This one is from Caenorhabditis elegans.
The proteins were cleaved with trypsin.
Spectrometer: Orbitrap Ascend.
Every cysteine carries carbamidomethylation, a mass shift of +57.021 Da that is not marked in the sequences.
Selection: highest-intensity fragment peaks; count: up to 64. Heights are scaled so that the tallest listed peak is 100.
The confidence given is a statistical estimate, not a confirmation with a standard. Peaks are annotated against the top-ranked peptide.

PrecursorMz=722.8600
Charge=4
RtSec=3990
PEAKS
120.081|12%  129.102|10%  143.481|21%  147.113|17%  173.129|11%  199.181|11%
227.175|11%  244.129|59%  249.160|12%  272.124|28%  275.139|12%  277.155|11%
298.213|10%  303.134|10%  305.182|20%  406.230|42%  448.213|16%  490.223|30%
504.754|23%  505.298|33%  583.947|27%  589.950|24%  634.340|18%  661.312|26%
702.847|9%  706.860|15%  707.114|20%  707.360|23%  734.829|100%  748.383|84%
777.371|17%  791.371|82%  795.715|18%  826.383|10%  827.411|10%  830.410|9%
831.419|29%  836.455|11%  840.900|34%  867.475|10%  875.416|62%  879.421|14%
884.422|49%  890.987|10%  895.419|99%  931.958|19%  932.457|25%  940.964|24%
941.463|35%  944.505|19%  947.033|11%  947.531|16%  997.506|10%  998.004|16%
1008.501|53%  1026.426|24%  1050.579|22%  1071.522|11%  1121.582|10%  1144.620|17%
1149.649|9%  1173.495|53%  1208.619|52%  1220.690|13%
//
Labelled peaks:
147.113,y_1
305.182,y_3
406.230,y_4
505.298,y_5
634.340,y_6
748.383,y_7
895.419,y_8
448.213,y_8(2+)
1008.501,y_9
504.754,y_9(2+)
1121.582,y_10
1208.619,y_11
734.829,b_12(2+)
490.223,b_12(3+)
791.371,b_13(2+)
840.900,b_14(2+)
884.422,b_15(2+)
589.950,b_15(3+)
940.964,b_16(2+)
997.506,b_17(2+)
129.102,y_1-H2O
831.419,y_8-CH4SO
944.505,y_9-CH4SO
1144.620,y_11-CH4SO
875.416,b_15-H2O(2+)
931.958,b_16-H2O(2+)
932.457,b_16-NH3(2+)
706.860,p-CH4SO(4+)
199.181,int(LL-CO)
227.175,int(LL)
120.081,imm F
707.114,p-CH4SO(4+) M+1
707.360,p-CH4SO(4+) M+2
941.463,b_16(2+) M+1
998.004,b_17(2+) M+1
Top candidate: (+42.01)-EFDNKGVRDYAMIVSLLM(+15.99)NEVTSAK (prob. 50%)
Observed mass: 2887.411 Da